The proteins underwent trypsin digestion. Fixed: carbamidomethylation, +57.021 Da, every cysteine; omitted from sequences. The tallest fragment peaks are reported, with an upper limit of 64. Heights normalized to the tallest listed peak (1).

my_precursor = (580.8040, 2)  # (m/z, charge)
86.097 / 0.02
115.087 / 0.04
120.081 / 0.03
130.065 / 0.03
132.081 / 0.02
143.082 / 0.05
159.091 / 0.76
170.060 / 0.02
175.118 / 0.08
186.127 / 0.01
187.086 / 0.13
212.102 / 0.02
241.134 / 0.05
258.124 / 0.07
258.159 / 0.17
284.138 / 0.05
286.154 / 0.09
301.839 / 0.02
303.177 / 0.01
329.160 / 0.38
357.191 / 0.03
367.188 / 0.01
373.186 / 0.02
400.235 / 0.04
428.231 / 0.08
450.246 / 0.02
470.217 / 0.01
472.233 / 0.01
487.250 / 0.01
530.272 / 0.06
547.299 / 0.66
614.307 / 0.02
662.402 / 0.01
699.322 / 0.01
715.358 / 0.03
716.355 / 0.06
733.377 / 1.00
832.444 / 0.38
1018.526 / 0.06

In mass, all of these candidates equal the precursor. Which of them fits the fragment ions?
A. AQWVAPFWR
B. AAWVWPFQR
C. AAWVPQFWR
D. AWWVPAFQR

B: AAWVWPFQR. How many b and y ions match? 1 for A, 12 for B, 8 for C and 4 for D.

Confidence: high
Peak identities: y5 (733.377), W immonium (159.091), y4 (547.299), y6 (832.444), b3 (329.160), y2-NH3 (286.154), y1 (175.118), b4 (428.231), int AW (258.124), y7 (1018.526), y5-NH3 (716.355), y4-NH3 (530.272), b2 (143.082), int WP (284.138), a4 (400.235), a2 (115.087), int AWV (357.191), F immonium (120.081), b5 (614.307), y3 (450.246), int PFQ (373.186), y2 (303.177), int WVW (472.233), y5 2+ (367.188)